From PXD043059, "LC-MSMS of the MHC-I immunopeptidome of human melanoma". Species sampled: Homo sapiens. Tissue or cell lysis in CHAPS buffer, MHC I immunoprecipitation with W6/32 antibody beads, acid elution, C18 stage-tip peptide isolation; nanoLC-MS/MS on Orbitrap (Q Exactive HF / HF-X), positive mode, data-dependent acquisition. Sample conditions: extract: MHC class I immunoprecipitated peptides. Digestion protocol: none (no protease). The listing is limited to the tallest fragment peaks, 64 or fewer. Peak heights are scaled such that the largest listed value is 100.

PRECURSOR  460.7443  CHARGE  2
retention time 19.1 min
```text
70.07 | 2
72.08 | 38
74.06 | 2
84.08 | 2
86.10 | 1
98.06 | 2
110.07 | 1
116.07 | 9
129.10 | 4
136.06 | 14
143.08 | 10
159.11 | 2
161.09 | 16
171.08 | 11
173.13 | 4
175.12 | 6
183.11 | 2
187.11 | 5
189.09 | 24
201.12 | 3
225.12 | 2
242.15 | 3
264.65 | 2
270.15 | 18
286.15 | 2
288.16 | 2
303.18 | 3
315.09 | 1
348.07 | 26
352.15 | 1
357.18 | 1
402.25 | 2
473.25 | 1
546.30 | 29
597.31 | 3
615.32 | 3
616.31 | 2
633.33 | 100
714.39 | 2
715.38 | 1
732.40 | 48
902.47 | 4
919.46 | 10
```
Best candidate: STVSSGVQR
Confidence in the match: confident
Competing matches: none
Mods: none | Precursor error: +1.9 ppm | Intensity explained: 77% | Bond coverage: 6 of 8 | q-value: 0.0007 | Observed mass: 919.474 Da
Matched peaks:
| m/z | ion |
|---|---|
| 72.08 | V immonium |
| 74.06 | T immonium |
| 159.11 | int(VS-CO) |
| 161.09 | a2+ |
| 171.08 | b2-H2O+ |
| 173.13 | int(TV-CO) |
| 175.12 | y1+ |
| 183.11 | int(TV-H2O) |
| 187.11 | int(VS) |
| 189.09 | b2+ |
| 201.12 | int(TV) |
| 264.65 | y5-H2O++ |
| 270.15 | b3-H2O+ |
| 286.15 | y2-NH3+ |
| 288.16 | b3+ |
| 303.18 | y2+ |
| 357.18 | b4-H2O+ |
| 402.25 | y3+ |
| 546.30 | y5+ |
| 615.32 | y6-H2O+ |
| 616.31 | y6-NH3+ |
| 633.33 | y6+ |
| 714.39 | y7-H2O+ |
| 732.40 | y7+ |